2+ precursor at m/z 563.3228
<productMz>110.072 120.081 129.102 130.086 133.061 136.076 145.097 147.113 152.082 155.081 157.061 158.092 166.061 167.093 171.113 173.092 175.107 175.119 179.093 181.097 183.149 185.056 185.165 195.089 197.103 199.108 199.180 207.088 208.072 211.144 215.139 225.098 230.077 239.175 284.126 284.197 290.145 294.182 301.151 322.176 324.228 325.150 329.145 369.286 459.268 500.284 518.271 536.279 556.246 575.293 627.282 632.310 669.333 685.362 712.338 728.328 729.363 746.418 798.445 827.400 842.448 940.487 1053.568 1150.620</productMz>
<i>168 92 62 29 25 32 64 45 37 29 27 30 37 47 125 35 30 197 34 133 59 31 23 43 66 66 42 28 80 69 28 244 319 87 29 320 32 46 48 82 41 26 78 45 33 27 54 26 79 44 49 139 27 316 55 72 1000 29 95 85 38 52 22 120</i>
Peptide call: LGLLPGGGGTQR
Confidence: very high
Molecular formula: C48H84N16O15 | Monoisotopic mass: 1124.6302 Da | Precursor mass error: +0.7 ppm | Share of listed intensity explained: 37% | Backbone bonds with an ion: 7 of 11 | Cleavage: one end was not made by the enzyme | Residues whose order the peaks leave open: L1-G2, G8-Q11
Ions assigned: y1-NH3 = 158.092, b2 = 171.113, y1 = 175.119, b3 = 284.197, LLP internal = 324.228, y5 = 518.271, y6 = 575.293, y7 = 632.310, y8-NH3 = 712.338, y8 = 729.363, y9 = 842.448

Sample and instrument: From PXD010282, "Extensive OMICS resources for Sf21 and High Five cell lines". The study's record names Spodoptera frugiperda and Trichoplusia ni. Sample conditions: strain: Sf21; material: cells; extract: tryptic peptides, high pH reversed-phase prefractionated; method: MaxQuant Andromeda peak list, HCD FTMS. The proteins were cleaved with trypsin. Processing: isotope clusters collapsed and converted to charge 1; other peaks left as measured.